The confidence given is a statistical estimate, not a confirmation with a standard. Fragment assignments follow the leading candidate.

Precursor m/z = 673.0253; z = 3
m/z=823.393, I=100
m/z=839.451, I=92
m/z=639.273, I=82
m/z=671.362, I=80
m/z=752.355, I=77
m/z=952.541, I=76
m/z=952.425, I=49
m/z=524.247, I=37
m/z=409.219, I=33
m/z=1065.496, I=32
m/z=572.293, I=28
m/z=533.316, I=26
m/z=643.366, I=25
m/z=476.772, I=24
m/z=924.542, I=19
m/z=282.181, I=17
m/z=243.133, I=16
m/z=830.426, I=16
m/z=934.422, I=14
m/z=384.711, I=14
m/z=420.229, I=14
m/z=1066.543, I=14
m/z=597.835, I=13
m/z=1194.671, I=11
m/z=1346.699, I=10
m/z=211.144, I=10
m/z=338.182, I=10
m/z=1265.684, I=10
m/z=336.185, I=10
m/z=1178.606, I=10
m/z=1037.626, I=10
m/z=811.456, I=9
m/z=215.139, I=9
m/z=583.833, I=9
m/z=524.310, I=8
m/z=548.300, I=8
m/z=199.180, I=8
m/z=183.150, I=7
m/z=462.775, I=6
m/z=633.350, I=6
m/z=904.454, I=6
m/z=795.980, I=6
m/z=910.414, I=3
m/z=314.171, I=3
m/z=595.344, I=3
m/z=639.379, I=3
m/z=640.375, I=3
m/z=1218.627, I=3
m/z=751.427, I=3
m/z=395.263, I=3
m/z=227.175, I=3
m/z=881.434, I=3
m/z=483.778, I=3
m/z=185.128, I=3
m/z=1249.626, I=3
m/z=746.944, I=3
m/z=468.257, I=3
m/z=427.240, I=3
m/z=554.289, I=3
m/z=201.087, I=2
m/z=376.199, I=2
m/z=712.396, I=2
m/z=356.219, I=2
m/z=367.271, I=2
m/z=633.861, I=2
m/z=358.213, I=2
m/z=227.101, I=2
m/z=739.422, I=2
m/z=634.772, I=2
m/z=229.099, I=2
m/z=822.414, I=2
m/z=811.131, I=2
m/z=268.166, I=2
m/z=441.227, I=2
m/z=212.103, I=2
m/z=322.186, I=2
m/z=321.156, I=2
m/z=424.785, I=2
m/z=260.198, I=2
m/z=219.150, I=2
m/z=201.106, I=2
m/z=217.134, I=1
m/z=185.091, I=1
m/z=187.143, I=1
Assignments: y2 at 338.182 | y3 at 409.219 | y4 at 524.247 | y5 at 639.273 | y6 at 752.355 | y7 at 823.393 | y10 at 1178.606 | y12 at 1346.699 | b5 at 572.293 | b6 at 671.362 | b6(2+) at 336.185 | b7(2+) at 384.711 | b8 at 839.451 | b8(2+) at 420.229 | b9 at 952.541 | b9(2+) at 476.772 | b10(2+) at 533.316 | b11 at 1194.671 | b11(2+) at 597.835 | b12(2+) at 633.350 | y2-17 at 321.156 | y8-18 at 934.422 | b4-17 at 441.227 | b5-18 at 554.289 | b7-17(2+) at 376.199 | b9-17(2+) at 468.257 | b10-18(2+) at 524.310 | a6 at 643.366 | a8 at 811.456 | a9 at 924.542 | int. AL at 185.128 | int. LL-28 at 199.180 | int. EA at 201.087 | int. PN at 212.103 | int. LE-28 at 215.139 | int. LL at 227.175 | int. LE at 243.133 | int. VPA at 268.166 | int. PAL at 282.181 | int. LEA at 314.171 | int. LLE at 356.219 | int. PALL at 395.263 | int. PALLEA at 595.344
First choice: RFGPNVPALLEAIDDAYR (high)
PTMs: none
Share of listed intensity explained: 79%
Order not fixed by the main ion series: R1-N5, Y17-R18

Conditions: The sample was taken from Homo sapiens. Proteins were digested with trypsin. Acquired with HCD fragmentation.